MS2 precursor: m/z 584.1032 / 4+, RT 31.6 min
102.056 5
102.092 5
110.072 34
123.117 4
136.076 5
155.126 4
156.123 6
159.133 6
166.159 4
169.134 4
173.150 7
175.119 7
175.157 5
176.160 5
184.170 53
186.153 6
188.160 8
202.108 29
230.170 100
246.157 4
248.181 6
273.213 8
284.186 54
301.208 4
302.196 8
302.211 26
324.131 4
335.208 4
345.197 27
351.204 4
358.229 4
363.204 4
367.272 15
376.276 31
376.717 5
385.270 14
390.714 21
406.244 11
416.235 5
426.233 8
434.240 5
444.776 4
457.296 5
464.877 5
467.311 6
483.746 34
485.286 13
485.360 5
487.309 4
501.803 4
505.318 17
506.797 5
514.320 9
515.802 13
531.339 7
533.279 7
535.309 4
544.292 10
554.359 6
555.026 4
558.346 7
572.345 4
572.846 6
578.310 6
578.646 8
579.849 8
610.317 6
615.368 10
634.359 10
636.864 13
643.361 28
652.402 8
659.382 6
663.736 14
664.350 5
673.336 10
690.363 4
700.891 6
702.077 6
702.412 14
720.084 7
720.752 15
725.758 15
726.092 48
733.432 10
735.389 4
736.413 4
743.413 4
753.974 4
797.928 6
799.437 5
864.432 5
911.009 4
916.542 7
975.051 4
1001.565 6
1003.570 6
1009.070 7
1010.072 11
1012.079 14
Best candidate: [TMT6plex]-DAQEK[TMT6plex]LEQAEK[TMT6plex]K[TMT6plex]
Reliability: 99%
Modified residues: a TMT 6/10/11-plex tag on the N-terminus, a TMT 6/10/11-plex tag on K5, a TMT 6/10/11-plex tag on K11 and a TMT 6/10/11-plex tag on K12
Precursor error: +2.7 ppm
Source protein: Tropomyosin beta chain (Tpm2, P58774)
Taxon: Mus musculus
Fragment assignments: 102.056 [immonium E], 230.170 [tag ion], 345.197 [b1], 367.272 [y2++], 376.276 [y1], 416.235 [b2], 467.311 [y4++], 506.797 [b5-H2O++], 515.802 [b5++], 531.339 [y5++], 544.292 [b3], 554.359 [y8+++], 572.345 [b6++], 572.846 [b6++ isotope], 579.849 [p-NH3++++], 636.864 [b7++], 652.402 [y7++], 663.736 [y11+++], 673.336 [b4], 700.891 [b8++], 736.413 [b9++]

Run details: In terms of species, the sample is from Mus musculus. The protease used was trypsin. Spectra were recorded on Q Exactive using HCD fragmentation.